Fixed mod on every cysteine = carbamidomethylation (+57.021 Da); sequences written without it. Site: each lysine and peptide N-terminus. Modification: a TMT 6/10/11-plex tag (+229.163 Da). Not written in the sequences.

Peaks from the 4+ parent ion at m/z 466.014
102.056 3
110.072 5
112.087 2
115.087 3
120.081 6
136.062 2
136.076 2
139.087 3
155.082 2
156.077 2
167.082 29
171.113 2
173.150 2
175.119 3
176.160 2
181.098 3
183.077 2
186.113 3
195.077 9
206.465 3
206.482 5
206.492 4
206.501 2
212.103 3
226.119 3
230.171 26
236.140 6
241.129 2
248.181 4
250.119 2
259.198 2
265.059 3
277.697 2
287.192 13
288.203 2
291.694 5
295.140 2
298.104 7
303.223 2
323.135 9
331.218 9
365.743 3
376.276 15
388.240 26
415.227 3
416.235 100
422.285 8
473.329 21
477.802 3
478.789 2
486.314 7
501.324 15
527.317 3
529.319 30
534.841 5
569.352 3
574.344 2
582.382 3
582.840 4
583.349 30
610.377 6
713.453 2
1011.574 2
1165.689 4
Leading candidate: GEIPS[+79.9663]PQLTRPK
Confidence in the match: very strong
Modifications: phosphorylation on S5
Elemental formula: C74[13C]8H140N19[15N]2O25P
Monoisotopic mass: 1860.0276 Da
Share of listed intensity explained: 58%
Observed mass: 1860.027 Da
Annotated peaks:
416.235  b2
529.319  b3
230.171  cleaved tag
388.240  a2
473.329  y2
501.324  a3
376.276  y1
287.192  b1
422.285  y5 2+
486.314  y6 2+
534.841  y7 2+
477.802  y6-NH3 2+
265.059  internal PS[+79.9663]
226.119  internal PQ
365.743  y4 2+
102.056  Imm-E
569.352  y8-H3PO4 2+
713.453  y4-NH3
259.198  a1
112.087  Imm-R-NH3

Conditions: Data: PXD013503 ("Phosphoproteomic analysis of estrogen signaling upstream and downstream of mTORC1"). The sample derives from Homo sapiens. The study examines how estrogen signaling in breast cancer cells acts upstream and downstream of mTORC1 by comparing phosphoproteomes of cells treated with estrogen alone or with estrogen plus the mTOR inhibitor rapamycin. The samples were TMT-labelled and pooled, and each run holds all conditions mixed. The sample: strain: MCF-7; material: cells; mixed conditions: estrogen; estrogen plus rapamycin. The data come from Q Exactive.